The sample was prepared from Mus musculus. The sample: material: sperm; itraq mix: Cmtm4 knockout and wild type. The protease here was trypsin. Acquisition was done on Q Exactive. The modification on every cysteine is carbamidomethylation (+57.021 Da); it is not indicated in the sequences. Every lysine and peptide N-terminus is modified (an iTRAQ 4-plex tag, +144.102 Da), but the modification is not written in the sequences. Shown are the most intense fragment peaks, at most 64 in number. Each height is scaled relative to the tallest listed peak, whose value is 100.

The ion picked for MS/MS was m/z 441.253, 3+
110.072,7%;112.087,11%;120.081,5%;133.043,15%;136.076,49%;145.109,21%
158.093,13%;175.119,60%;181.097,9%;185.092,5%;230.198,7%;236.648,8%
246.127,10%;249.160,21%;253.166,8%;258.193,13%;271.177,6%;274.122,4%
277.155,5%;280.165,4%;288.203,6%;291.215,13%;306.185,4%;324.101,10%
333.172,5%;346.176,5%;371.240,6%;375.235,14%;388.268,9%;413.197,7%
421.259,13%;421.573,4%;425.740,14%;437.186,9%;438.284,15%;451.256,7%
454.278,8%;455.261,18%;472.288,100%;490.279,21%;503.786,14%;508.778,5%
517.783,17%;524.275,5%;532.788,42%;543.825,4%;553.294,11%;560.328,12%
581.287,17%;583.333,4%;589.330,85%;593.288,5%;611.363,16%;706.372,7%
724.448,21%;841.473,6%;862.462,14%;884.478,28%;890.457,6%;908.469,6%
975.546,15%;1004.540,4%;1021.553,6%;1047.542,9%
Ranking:
#1 LYCLRPSLR (fairly high)
Modifications: only the fixed ones
Molecular formula: C56[13C]3H100N17[15N]O14S
Monoisotopic mass: 1320.7458 Da
Explained intensity: 66%
Protein: Outer dense fiber protein 1 (Odf1, Q61999)
Organism: Mus musculus
Precursor neutral mass: 1320.737 Da
Peak annotations: {"Imm-R-NH3": 112.087, "Imm-C(cam)": 133.043, "Imm-Y": 136.076, "cleaved tag": 145.109, "y_1-NH3": 158.093, "y_1": 175.119, "int(PS)": 185.092, "a_1": 230.198, "y_4^2+": 236.648, "int(CL-CO)": 246.127, "b_1": 258.193, "y_2-NH3": 271.177, "int(CL)": 274.122, "y_2": 288.203, "y_5-NH3^2+": 306.185, "int(YC)": 324.101, "y_6^2+": 371.240, "y_3": 375.235, "b_2": 421.259, "b_5^2+": 425.740, "int(YCL)": 437.186, "y_7^2+": 451.256, "y_4-H2O": 454.278, "y_4-NH3": 455.261, "y_4": 472.288, "b_7-H2O^2+": 508.778, "b_7^2+": 517.783, "y_8-NH3^2+": 524.275, "y_8^2+": 532.788, "a_3": 553.294, "b_3": 581.287, "int(YCLR)": 593.288, "y_5-NH3": 611.363, "y_6-NH3": 724.448, "y_7-NH3": 884.478, "y_8-NH3": 1047.542}